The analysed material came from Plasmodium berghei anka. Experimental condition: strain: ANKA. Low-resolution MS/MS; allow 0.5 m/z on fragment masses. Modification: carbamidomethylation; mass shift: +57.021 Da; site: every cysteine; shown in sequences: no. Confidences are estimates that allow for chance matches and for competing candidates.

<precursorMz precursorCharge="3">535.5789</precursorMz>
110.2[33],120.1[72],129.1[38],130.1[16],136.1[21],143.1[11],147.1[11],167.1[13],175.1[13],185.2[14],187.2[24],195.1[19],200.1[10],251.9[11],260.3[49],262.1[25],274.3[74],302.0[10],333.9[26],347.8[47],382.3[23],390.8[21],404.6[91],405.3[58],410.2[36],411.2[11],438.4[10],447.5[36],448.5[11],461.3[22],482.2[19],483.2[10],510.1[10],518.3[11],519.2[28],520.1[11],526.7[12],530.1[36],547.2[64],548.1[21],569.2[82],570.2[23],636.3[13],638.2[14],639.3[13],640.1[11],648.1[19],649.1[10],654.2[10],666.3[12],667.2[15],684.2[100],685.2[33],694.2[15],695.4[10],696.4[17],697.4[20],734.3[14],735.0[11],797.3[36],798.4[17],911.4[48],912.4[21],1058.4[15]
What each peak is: y6 at 684.2, b7++ at 404.6, y5 at 569.2, b5++ at 274.3, immonium F at 120.1, b5 at 547.2, y8 at 911.4, b6++ at 347.8, y7 at 797.3, b4 at 410.2, y6 isotope at 685.2, immonium H at 110.2, a5 or b9++ at 519.2, y2 at 262.1, y5 isotope at 570.2, b8++ at 461.3, immonium Y at 136.1, b5 isotope at 548.1, y8 isotope at 912.4, b2 at 195.1, y4 at 482.2, y7 isotope at 798.4, b6 at 694.2, y9 at 1058.4, y13++ at 734.3, y1 at 175.1, a2 at 167.1, y6-H2O or a6 at 666.3, b4 isotope at 411.2
ID: HGSQHFNIN[Deamidated]SYGSR (99%)
Chemical formula: C68H97N23O23 | Monoisotopic mass: 1603.7128 Da | Share of listed intensity explained: 62% | Bonds covered: 11 of 13 | Neutral mass: 1603.715 Da | Stretches of unproven order: S3-Q4, Y11-G12